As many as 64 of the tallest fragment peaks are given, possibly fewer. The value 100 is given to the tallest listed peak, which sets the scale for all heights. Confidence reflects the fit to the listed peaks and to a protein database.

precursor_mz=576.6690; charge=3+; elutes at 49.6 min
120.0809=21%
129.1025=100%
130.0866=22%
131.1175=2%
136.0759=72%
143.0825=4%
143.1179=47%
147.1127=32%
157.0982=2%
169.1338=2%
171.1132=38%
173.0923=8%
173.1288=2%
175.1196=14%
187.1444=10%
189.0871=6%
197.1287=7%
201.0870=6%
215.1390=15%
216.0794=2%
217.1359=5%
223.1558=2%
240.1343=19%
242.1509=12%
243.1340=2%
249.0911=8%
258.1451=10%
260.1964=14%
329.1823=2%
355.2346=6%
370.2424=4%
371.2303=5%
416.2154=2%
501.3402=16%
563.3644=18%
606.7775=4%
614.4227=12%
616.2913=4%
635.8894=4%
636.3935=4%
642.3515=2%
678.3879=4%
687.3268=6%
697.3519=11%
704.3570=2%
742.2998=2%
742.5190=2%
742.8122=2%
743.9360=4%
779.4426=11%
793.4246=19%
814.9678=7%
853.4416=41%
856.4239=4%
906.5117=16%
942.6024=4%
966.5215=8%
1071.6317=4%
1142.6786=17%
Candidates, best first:
#1 VAASEKAEAEKIIQIK: high
Mods: none | Calculated monoisotopic mass: 1726.9829 Da | Precursor mass error: +1.3 ppm | Bond coverage: 13 of 15 | Source protein: Hypersensitive-induced response protein 3 (HIR3, Q9SRH6) | Observed mass: 1726.985 Da
Peak annotations:
m/z 129.1025: y1-H2O
m/z 143.1179: a2
m/z 171.1132: b2
m/z 147.1127: y1
m/z 130.0866: y1-NH3
m/z 1142.6786: y10
m/z 501.3402: y4
m/z 260.1964: y2
m/z 242.1509: b3
m/z 614.4227: y5
m/z 779.4426: y14++
m/z 814.9678: y15++
m/z 355.2346: internal IIQ
m/z 371.2303: y3-NH3
m/z 636.3935: y11++ isotope
m/z 942.6024: y8
m/z 635.8894: y11++
m/z 1071.6317: y9
m/z 743.9360: y13++
m/z 370.2424: y3-H2O
m/z 742.5190: y6
m/z 329.1823: b4
m/z 416.2154: internal ASEK

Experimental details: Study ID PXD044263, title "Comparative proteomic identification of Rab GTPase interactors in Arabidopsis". This sample is of Arabidopsis thaliana origin. Sample conditions: strain: Col-0; material: roots; treatment: naphthyl acetic acid; dose: 5 µM; time: 3 days after treatment (17 days growth); medium: 0.3x Murashige and Skoog, 1% sucrose, liquid; extract: anti-GFP co-immunoprecipitation of crosslinked microsomes. Protein cleavage by trypsin. Instrument = Q Exactive.